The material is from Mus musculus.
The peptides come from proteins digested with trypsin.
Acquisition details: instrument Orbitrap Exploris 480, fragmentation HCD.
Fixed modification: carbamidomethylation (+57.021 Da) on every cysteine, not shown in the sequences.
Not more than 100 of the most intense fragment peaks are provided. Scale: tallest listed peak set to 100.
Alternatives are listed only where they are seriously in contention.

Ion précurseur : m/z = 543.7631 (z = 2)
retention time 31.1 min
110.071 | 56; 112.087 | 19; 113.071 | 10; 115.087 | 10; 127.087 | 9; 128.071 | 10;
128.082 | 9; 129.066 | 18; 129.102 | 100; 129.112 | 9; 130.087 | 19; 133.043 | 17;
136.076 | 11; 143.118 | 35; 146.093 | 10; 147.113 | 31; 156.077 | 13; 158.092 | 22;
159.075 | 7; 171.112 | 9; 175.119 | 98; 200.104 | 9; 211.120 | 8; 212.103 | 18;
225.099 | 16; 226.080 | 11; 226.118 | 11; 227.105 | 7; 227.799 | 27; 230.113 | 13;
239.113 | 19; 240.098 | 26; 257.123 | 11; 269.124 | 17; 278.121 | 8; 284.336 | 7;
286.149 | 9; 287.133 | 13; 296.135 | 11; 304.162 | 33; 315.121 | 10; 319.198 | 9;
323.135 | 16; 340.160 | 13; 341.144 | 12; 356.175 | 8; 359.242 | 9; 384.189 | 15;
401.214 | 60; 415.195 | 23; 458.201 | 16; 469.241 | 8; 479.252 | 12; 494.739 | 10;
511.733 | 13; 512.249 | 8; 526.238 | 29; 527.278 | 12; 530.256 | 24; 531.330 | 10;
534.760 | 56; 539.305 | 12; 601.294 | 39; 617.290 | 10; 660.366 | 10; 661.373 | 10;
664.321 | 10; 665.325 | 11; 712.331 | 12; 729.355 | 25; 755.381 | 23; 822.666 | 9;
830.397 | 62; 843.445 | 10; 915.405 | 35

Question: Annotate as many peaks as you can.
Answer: 175.12: y(1)+, 304.16: y(2)+, 401.21: y(3)+, 530.26: y(4)+, 601.29: y(5)+, 729.36: y(6)+, 830.40: y(7)+, 257.12: b(2)+, 158.09: y(1)-NH3+, 286.15: y(2)-H2O+, 287.13: y(2)-NH3+, 384.19: y(3)-NH3+, 512.25: y(4)-H2O+, 712.33: y(6)-NH3+, 356.18: y(6)-H2O++, 239.11: b(2)-H2O+, 240.10: b(2)-NH3+, 340.16: b(3)-H2O+, 341.14: b(3)-NH3+, 534.76: p-H2O++, 112.09: immonium R-NH3, 129.11: immonium R

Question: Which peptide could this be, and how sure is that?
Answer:
1. QQTQAEPER, 99%

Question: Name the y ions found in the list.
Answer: y1, y2, y3, y4, y5, y6 and y7.

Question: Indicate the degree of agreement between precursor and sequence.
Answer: Compared with the calculated m/z (543.7624), the error amounts to +1.4 ppm.

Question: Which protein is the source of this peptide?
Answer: Autophagy-related protein 9A (Atg9a, Q68FE2), residues 719 to 727.